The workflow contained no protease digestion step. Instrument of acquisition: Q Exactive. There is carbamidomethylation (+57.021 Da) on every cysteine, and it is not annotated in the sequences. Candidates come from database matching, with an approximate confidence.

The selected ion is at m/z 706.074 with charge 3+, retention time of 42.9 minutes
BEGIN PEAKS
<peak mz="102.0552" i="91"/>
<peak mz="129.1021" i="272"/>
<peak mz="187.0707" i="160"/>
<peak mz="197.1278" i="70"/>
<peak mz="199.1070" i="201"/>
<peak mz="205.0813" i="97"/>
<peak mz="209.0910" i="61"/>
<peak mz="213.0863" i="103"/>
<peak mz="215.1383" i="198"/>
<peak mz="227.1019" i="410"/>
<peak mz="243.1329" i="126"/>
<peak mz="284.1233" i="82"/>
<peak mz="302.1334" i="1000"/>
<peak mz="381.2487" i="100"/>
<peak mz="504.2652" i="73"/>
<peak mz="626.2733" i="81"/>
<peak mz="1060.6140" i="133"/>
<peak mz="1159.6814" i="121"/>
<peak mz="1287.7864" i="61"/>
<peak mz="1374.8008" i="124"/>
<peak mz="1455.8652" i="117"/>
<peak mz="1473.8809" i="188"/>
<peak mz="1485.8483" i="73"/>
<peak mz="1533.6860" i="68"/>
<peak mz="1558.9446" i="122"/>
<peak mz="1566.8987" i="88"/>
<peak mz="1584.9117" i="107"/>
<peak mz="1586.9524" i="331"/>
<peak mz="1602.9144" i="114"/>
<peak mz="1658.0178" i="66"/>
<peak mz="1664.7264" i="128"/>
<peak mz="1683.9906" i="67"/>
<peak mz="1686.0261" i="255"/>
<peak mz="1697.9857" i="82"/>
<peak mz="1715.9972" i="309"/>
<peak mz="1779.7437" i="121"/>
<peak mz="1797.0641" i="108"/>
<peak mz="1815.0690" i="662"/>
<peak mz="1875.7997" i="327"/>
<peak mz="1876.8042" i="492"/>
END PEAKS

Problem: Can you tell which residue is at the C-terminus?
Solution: Residue: glycine (G).

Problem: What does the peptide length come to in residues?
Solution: 20 residues long.

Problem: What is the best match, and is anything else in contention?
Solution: VPALVHKDTVVKSVIVEPEG
Reliability: very high

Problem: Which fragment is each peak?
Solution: 102.0552 = Imm-E, 187.0707 = y2-18, 197.1278 = b2, 199.1070 = int EP-28, 205.0813 = y2, 209.0910 = int EP-18, 227.1019 = int EP, 284.1233 = y3-18, 302.1334 = y3, 381.2487 = b4, 1060.6140 = b10, 1159.6814 = b11, 1287.7864 = b12, 1374.8008 = b13, 1455.8652 = b14-18, 1473.8809 = b14, 1586.9524 = b15, 1686.0261 = b16, 1797.0641 = b17-18, 1815.0690 = b17

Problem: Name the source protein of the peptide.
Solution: Pregnancy zone protein (Pzp, Q61838), residues 902 to 921.